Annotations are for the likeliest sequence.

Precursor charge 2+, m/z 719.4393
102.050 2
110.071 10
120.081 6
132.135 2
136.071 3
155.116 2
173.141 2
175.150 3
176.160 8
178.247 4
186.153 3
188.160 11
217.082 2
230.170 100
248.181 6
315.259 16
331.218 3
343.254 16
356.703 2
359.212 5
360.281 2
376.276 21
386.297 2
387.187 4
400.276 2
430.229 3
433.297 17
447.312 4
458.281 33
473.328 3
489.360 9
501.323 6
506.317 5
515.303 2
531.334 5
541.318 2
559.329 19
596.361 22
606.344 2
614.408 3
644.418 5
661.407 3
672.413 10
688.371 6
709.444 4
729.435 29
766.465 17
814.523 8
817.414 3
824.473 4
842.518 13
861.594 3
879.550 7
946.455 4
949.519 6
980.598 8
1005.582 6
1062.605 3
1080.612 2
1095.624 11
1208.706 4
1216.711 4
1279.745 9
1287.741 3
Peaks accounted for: {"217.082": "DT internal", "230.170": "whole tag", "315.259": "a1", "343.254": "b1", "376.276": "y1", "387.187": "DTLG internal", "433.297": "y2", "458.281": "b2", "531.334": "a3", "541.318": "b3-H2O", "559.329": "b3", "596.361": "y3", "644.418": "a4", "672.413": "b4", "709.444": "y4", "729.435": "b5", "766.465": "y5", "814.523": "a6", "842.518": "b6", "879.550": "y6", "980.598": "y7", "1005.582": "b7", "1062.605": "b8", "1095.624": "y8"}
Best match: [TMT6plex]-IDTLGIYGK[TMT6plex], 0.99
PTMs: a TMT 6/10/11-plex tag on the N-terminus and a TMT 6/10/11-plex tag on K9
Elemental formula: C61[13C]8H114N12[15N]2O18
Precursor mass error: -0.3 ppm
Cleavages seen: 8 of 8
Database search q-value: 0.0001
Protein match: Galectin-8 (LGALS8, O00214)
Residues: 135-143
Organism: Homo sapiens
Measured neutral mass: 1436.864 Da

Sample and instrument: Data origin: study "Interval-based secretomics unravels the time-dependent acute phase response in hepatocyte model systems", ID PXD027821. Organism: Homo sapiens. Digestion enzyme: trypsin. Spectra from Q Exactive.